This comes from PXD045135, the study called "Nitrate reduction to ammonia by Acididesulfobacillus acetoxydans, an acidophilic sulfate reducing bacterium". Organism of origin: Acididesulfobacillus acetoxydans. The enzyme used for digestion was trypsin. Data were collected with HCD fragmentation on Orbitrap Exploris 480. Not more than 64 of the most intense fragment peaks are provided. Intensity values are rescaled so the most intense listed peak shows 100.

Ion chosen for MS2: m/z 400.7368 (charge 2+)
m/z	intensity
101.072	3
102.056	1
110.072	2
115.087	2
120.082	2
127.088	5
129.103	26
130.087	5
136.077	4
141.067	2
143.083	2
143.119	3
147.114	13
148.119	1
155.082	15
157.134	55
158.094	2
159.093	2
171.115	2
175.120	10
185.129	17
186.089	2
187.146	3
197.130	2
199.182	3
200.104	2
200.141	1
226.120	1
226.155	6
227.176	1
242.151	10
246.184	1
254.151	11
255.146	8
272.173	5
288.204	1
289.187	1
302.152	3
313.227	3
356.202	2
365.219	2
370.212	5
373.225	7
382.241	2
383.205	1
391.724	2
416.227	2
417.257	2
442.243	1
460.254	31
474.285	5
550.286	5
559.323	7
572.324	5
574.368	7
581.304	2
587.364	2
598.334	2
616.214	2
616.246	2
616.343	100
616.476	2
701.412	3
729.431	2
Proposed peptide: ALGVSTPR
Reliability: 99%
Also possible: none in contention
Mods: none
Molecular formula: C34H61N11O11
Share of listed intensity explained: 60%
Cleavages seen: 7 of 7
Protein's organism: Acididesulfobacillus acetoxydans
Precursor neutral mass: 799.459 Da
Order not shown by the fragments: none
Identified fragments: 143.12 LG-CO internal, 157.13 a2+, 158.09 y1-NH3+, 171.12 LG internal, 175.12 y1+, 185.13 b2+, 242.15 b3+, 255.15 y2-NH3+, 272.17 y2+, 365.22 y7++, 373.23 y3+, 442.24 y4-H2O+, 460.25 y4+, 559.32 y5+, 598.33 y6-H2O+, 616.34 y6+, 729.43 y7+